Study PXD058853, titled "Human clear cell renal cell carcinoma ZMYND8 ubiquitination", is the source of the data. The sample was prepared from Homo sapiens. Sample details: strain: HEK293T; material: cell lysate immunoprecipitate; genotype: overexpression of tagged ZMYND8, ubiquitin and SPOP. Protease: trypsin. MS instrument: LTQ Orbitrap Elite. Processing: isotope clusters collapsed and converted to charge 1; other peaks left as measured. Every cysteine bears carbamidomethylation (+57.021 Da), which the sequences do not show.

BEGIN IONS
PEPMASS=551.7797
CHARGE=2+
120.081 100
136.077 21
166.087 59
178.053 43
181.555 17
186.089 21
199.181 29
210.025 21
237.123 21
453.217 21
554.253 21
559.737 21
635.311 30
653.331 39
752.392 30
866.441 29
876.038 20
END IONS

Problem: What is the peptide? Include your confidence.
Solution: SDHLTVVNAF [near certain]

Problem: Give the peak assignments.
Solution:
120.08 → imm. F
166.09 → y1
186.09 → internal-NA
237.12 → y2
453.22 → b4
554.25 → b5
635.31 → b6-18
653.33 → b6
752.39 → b7
866.44 → b8

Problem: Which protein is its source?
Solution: ATP-dependent DNA/RNA helicase DHX36 (DHX36, Q9H2U1), residues 754 to 763.

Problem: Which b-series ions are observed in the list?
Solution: b4, b5, b6, b7 and b8.

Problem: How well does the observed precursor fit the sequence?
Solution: Compared with the calculated m/z (551.7800), the error amounts to -0.6 ppm.